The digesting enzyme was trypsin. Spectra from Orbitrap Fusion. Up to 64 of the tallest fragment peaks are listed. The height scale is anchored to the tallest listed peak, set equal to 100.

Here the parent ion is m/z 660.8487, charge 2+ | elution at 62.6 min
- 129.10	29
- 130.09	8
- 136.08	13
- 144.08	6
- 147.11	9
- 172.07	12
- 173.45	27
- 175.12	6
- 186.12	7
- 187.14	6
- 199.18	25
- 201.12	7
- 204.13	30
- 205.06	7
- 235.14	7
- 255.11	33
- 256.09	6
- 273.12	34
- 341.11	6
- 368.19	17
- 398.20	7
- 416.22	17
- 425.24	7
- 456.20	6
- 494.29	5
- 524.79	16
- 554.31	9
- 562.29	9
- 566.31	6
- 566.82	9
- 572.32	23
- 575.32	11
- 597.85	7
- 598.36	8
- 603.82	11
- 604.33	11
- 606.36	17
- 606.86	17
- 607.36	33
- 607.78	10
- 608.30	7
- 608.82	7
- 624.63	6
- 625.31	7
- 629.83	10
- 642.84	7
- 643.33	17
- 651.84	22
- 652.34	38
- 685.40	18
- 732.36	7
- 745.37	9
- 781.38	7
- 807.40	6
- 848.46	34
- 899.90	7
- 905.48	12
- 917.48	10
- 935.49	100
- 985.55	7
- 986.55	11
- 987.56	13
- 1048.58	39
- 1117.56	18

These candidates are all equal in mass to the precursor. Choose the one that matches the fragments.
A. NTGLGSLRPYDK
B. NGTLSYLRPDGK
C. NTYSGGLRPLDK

B - NGTLSYLRPDGK.

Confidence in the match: 99%
Ions assigned:
| m/z | ion |
|---|---|
| 147.11 | y1 |
| 204.13 | y2 |
| 416.22 | y4 |
| 572.32 | y5 |
| 685.40 | y6 |
| 848.46 | y7 |
| 935.49 | y8 |
| 1048.58 | y9 |
| 524.79 | y9 2+ |
| 575.32 | y10 2+ |
| 603.82 | y11 2+ |
| 172.07 | b2 |
| 273.12 | b3 |
| 905.48 | b8 |
| 1117.56 | b10 |
| 129.10 | y1-H2O |
| 130.09 | y1-NH3 |
| 186.12 | y2-H2O |
| 398.20 | y4-H2O |
| 554.31 | y5-H2O |
| 917.48 | y8-H2O |
| 566.31 | y10-H2O 2+ |
| 255.11 | b3-H2O |
| 256.09 | b3-NH3 |
| 368.19 | b4-H2O |
| 456.20 | b5-NH3 |
| 732.36 | b7-NH3 |
| 144.08 | a2 |
| 651.84 | prec-H2O 2+ |
| 652.34 | prec-NH3 2+ |
| 201.12 | int. LS |
| 136.08 | Y immonium |
| 604.33 | y11 2+ M+1 |